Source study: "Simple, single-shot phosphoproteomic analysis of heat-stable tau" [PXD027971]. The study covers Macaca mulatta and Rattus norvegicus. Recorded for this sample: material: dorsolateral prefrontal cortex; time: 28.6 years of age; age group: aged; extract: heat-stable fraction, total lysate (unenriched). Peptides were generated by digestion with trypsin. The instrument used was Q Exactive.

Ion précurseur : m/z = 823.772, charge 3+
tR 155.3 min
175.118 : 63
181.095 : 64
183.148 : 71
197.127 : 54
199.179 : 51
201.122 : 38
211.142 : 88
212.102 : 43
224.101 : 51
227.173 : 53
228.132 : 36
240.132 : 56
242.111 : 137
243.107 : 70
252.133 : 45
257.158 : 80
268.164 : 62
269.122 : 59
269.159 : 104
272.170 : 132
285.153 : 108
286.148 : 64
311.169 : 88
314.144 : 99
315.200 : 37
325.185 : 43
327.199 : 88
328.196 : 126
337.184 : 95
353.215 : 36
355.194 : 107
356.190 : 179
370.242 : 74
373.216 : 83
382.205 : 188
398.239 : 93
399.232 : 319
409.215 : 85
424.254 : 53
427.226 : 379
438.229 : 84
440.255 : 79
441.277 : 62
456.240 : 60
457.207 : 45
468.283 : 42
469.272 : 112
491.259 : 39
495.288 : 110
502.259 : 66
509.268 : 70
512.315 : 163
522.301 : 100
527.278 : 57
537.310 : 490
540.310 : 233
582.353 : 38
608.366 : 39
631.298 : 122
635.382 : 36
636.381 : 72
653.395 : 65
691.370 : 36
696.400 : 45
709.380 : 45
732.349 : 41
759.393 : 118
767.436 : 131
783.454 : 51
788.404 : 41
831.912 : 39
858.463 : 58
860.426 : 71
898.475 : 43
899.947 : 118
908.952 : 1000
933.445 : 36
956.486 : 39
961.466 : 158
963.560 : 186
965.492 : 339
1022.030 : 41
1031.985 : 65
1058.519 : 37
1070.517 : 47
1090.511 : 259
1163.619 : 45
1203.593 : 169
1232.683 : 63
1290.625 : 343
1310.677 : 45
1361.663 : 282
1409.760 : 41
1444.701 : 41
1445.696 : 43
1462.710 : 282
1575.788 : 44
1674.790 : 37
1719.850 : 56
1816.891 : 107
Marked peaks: {"y1 +R": 175.118, "y2 +P": 272.170, "y3 +T": 373.216, "y4 +E": 502.259, "y5 +E": 631.298, "y6 +K": 759.393, "y7 +V": 858.463, "y8 +C": 961.466, "y9 +E": 1090.511, "y10 +L": 1203.593, "y11 +S": 1290.625, "y12 +A": 1361.663, "y13 +T": 1462.710, "y14 +L": 1575.788, "y14^2": 788.404, "y15^2 +S": 831.912, "y16 +G": 1719.850, "y16^2": 860.426, "y17 +P": 1816.891, "y17^2": 908.952, "y18^2 +L": 965.492, "y19^2 +I": 1022.030, "b5": 314.144, "b6 +L": 427.226, "b7 +I": 540.310, "b8 +L": 653.395, "y3-NH3": 356.190, "y13-H2O": 1444.701, "y17-H2O^2": 899.947, "y18-H2O^2": 956.486, "b6-H2O": 409.215, "b7-H2O": 522.301, "b8-H2O": 635.382, "a5": 286.148, "a6": 399.232, "a7": 512.315, "internal-LP-CO": 183.148, "internal-LI-CO": 199.179, "internal-SL": 201.122, "internal-LP": 211.142, "internal-PGS-H2O": 224.101, "internal-LI": 227.173, "internal-GGL": 228.132, "internal-PGS": 242.111, "internal-AGGG": 243.107, "internal-LPG": 268.164, "internal-GGGL": 285.153, "internal-LPGS": 355.194, "internal-PGSLT": 456.240, "internal-PGSLTA": 527.278, "y13-H2O M+1": 1445.696}
Putative peptide: AAGGGLILPGSLTASLECVKEETPR
Match confidence: 0.99
Molecular formula: C106H181N29O36S; Calculated mass: 2468.2945 Da; Explained intensity: 65%; Bond coverage: 20 of 24; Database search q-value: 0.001; Taxon: Macaca mulatta; Order taken from the database: A1-G5